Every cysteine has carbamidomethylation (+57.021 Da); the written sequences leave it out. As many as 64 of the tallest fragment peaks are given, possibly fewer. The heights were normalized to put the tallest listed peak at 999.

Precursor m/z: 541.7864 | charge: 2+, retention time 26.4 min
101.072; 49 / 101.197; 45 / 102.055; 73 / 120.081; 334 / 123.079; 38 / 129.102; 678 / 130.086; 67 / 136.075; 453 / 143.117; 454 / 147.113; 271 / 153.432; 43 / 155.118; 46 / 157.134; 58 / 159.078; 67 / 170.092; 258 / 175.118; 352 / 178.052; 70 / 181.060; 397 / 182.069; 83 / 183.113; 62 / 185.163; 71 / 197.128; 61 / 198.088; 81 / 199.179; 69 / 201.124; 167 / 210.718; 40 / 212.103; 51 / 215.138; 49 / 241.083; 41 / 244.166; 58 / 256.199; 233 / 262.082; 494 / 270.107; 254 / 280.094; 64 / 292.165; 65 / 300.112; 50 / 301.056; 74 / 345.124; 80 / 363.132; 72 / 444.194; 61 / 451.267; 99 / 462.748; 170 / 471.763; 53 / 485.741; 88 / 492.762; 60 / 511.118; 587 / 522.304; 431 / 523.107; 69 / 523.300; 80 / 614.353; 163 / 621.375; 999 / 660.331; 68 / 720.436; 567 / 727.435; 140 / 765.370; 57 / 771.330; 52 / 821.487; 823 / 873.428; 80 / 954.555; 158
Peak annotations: 175.118 (y1), 451.267 (y3), 522.304 (y4), 621.375 (y5), 720.436 (y6), 821.487 (y7), 262.082 (b2), 363.132 (b3), 198.088 (b2-CH4SO), 345.124 (b3-H2O), 444.194 (b4-H2O), 183.113 (int(TV-H2O)), 201.124 (int(TV)), 136.075 (imm. Y)
Best match: NM[Oxidation]TVVAYIR - near certain, 99%
Molecular formula: C47H79N13O14S | Theoretical neutral mass: 1081.5590 Da | Mass error: -0.7 ppm | Backbone bonds with an ion: 6 of 8 | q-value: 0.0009 | Measured neutral mass: 1081.558 Da

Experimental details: Species of origin: Bacillus subtilis. The study compares the proteome of Bacillus subtilis grown in two biofilm modes, pellicle biofilm and swarming, and the bacterial response to cerium oxide and SiO2 nanoparticles at high and low concentrations in each mode. Shotgun proteomics was used to find differences linked to growth mode, such as sporulation, and to nanoparticle exposure, such as iron homeostasis. The sample: strain: NCIB3610. Digestion enzyme: trypsin. Recorded on Q Exactive.